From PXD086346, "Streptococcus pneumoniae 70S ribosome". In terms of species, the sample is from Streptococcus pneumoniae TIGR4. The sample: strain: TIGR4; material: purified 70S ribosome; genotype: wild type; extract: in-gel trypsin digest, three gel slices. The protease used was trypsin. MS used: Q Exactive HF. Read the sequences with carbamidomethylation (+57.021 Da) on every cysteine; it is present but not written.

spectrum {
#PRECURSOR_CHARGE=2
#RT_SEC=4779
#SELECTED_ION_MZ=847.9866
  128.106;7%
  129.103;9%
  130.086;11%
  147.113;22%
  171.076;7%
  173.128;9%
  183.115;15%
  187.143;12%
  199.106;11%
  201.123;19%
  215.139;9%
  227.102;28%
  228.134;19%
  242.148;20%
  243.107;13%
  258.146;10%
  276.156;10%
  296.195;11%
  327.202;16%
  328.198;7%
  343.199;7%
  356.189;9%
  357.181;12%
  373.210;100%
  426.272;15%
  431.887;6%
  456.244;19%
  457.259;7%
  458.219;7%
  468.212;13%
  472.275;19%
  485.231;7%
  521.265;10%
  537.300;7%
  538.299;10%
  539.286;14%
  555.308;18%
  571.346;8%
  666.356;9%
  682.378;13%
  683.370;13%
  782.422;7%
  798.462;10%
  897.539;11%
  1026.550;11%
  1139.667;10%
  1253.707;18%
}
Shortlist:
* VTIQNLEVVQVVPEK (prob. 99%)
Mods: none; Elemental formula: C76H131N19O24; Calculated mass: 1693.9614 Da; Error: -1.6 ppm; Explained intensity: 76%; Backbone bonds with an ion: 10 of 14; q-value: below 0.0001; Protein match: Large ribosomal subunit protein uL3 (rplC, Q97SV5); Species: Streptococcus pneumoniae; Order not fixed by the main ion series: V1-T2, I3-Q4, L6-E7, V9-Q10
Fragment annotation: y1 = 147.113; y2 = 276.156; y3 = 373.210; y4 = 472.275; y5 = 571.346; y7 = 798.462; y8 = 897.539; y10 = 1139.667; y11 = 1253.707; b2 = 201.123; y1-H2O = 129.103; y1-NH3 = 130.086; y2-H2O = 258.146; y6-NH3 = 682.378; b2-H2O = 183.115; b3-H2O = 296.195; b5-H2O = 538.299; b5-NH3 = 539.286; a2 = 173.128; internal TI-CO = 187.143; internal PE-CO = 199.106; internal TI = 215.139; internal PE = 227.102; internal NL = 228.134; internal IQ = 242.148; internal QN = 243.107; internal VVQ = 327.202; internal TIQ = 343.199; internal VVQV = 426.272; internal NLEV = 456.244